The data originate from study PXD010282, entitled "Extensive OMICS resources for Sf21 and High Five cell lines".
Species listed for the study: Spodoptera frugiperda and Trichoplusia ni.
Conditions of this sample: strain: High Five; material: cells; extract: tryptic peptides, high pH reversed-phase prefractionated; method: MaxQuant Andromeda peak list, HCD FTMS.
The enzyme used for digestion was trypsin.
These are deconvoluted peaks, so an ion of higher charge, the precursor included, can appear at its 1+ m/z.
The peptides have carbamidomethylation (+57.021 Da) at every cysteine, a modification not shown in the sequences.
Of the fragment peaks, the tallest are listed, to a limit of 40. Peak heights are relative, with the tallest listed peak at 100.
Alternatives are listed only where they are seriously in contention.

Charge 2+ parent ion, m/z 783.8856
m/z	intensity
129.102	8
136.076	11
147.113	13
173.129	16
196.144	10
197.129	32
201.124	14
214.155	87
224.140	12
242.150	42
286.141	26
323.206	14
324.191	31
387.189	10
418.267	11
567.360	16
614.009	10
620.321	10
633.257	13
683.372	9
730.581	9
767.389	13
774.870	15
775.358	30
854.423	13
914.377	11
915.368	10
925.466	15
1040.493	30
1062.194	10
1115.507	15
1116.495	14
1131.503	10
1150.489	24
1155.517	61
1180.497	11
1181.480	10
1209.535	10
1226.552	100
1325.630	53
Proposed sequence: QIVAN(deam)DASFSDLASK
Match probability: 0.99
Could also be: none
Precursor error: -0.4 ppm | Backbone bonds with an ion: 10 of 14 | Protein: Peptidyl-prolyl cis-trans isomerase (LOC113499248, A0A7E5W5F6) | Location: 89-103
Peaks accounted for: 147.113 y(1) +K | 418.267 y(4) +LAS | 620.321 y(6) +SD | 767.389 y(7) +F | 854.423 y(8) +S | 925.466 y(9) +A | 1040.493 y(10) +D | 1155.517 y(11) +N(deam) | 1226.552 y(12) +A | 1325.630 y(13) +V | 242.150 b(2) +QI | 129.102 y(1)-H2O | 1209.535 y(12)-NH3 | 224.140 b(2)-H2O | 323.206 b(3)-H2O | 324.191 b(3)-NH3 | 1131.503 b(11)-H2O | 214.155 a(2) | 774.870 precursor-H2O++ | 286.141 internal-VAN(deam) | 387.189 internal-SDLA